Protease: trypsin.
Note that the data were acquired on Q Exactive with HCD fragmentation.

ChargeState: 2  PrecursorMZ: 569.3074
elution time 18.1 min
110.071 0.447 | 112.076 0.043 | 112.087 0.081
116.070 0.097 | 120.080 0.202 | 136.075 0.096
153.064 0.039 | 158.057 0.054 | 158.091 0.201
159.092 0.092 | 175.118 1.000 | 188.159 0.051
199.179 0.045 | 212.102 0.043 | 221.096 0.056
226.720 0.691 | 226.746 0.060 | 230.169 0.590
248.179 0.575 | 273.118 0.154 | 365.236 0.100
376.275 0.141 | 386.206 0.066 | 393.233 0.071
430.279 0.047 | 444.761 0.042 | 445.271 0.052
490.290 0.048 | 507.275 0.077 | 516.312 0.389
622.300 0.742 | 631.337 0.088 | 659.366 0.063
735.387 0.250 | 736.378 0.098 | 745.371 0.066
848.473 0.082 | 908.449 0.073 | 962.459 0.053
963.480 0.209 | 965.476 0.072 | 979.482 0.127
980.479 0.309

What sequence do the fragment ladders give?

The precursor ion at m/z 569.3074 carries charge 2+, so its neutral mass is 1136.600 Da.

Reading from the C-terminal end, the y series starts at water plus a proton (19.018):
y1 175.118: +156.100 = R
y? 516.312: +341.194 = a gap of unknown composition
y? 631.337: +115.025 = D
y? 745.371: +114.034 = N
What is left from the last y ion to MH+: 392.24 = Y with the terminal +229.16

b series (read from the N-terminus; start 1.007, a proton):
b1 393.233: +392.226 = Y with the terminal +229.16
b2 507.275: +114.042 = N
b3 622.300: +115.025 = D
b4 735.387: +113.087 = L/I
b5 848.473: +113.086 = L/I
b6 963.480: +115.007 = D
Remaining mass between the last b ion and MH+ - H2O: 156.12 = R

So the match is [TMT6plex]-YNDLLDR, and its mass works out to 1136.603 Da. Caveat: nothing in these steps tells L from I.

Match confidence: 99%
Ions assigned: imm. R-NH3 = 112.087; imm. Y = 136.075; y1-NH3 = 158.091; y1 = 175.118; whole tag = 230.169; y2-NH3 = 273.118; a1 = 365.236; y3-NH3 = 386.206; b1 = 393.233; b2 = 507.275; y4 = 516.312; b3 = 622.300; y5 = 631.337; b4 = 735.387; b4 isotope = 736.378; y6 = 745.371; b5 = 848.473; b6 = 963.480